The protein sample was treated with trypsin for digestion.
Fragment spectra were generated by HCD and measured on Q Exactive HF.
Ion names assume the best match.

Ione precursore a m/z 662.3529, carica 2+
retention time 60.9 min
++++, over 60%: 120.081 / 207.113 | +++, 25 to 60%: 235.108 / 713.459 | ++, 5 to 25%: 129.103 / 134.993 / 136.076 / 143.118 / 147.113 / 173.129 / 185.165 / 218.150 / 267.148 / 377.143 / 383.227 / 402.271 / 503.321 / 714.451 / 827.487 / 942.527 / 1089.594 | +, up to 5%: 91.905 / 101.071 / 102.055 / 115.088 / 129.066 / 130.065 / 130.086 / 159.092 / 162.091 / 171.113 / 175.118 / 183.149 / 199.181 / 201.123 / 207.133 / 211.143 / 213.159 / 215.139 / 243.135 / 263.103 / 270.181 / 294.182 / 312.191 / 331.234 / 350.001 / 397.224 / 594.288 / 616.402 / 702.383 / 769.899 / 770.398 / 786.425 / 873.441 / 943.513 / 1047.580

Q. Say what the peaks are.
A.
147.113: y1 +K
218.150: y2 +A
331.234: y3 +L
402.271: y4 +A
503.321: y5 +T
616.402: y6 +L
713.459: y7 +P
942.527: y9 +DN
1089.594: y10 +F
235.108: b2 +SF
129.103: y1-H2O
130.086: y1-NH3
201.123: y2-NH3
207.113: a2
183.149: internal PL-CO
211.143: internal PL
215.139: internal LT
263.103: internal FD
294.182: internal PLT-H2O
312.191: internal PLT
377.143: internal FDN
383.227: internal PLTA
120.081: immonium F

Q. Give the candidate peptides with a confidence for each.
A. SFFDNPLTALAK
Certainty: near certain, 99%

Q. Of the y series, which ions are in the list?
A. y1, y2, y3, y4, y5, y6, y7, y9 and y10.

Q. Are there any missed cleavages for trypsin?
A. Zero missed sites.

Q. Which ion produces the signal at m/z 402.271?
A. m/z 402.271 is y4: the last 4 residues (ALAK), charge 1+.

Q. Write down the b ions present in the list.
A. b2.